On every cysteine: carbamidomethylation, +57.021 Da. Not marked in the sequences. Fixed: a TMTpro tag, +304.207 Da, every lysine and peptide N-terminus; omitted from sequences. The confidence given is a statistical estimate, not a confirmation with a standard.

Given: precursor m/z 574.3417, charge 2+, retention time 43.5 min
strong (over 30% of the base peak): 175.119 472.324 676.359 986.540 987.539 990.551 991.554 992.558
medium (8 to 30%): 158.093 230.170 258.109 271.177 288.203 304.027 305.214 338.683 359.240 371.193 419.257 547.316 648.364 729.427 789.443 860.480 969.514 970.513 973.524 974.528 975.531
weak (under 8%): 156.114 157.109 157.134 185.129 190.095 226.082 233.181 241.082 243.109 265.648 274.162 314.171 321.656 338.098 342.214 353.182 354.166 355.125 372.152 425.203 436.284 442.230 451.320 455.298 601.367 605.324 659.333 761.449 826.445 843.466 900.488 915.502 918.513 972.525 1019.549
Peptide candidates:
1. NQELALR (prob. 0.99)
Chemical formula: C43[13C]7H87N13[15N]2O15
Precursor mass error: +0.6 ppm
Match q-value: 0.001
Source protein: Glycerate kinase (Glyctk, Q0VGK3)
Protein's organism: Rattus norvegicus
Observed mass: 1146.669 Da
Order not fixed by the main ion series: none
Fragment assignments: y1 (175.119), b3 (676.359), y4 (472.324), b2 (547.316), b4 (789.443), y1-NH3 (158.093), b1 (419.257), y2-NH3 (271.177), b5 (860.480), int(QE) (258.109), intact tag (305.214), y2 (288.203), y3 (359.240), int(QEL) (371.193), a3 (648.364), y6 (729.427), int(LA) (185.129), y5 (601.367), int(LA-CO) (157.134), y3-NH3 (342.214), int(QELA) (442.230), a4 (761.449), int(ELA) (314.171), y4-NH3 (455.298), int(QEL-H2O) (353.182), b3-NH3 (659.333), y1-H2O (157.109)

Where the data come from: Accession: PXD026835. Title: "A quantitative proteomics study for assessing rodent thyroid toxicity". Source species: Rattus norvegicus. Sample conditions: strain: Wistar (RjHan:WI), male; material: liver; fraction: 1. The protein sample was treated with trypsin for digestion. Instrument used: Q Exactive HF. Fragmentation used: HCD.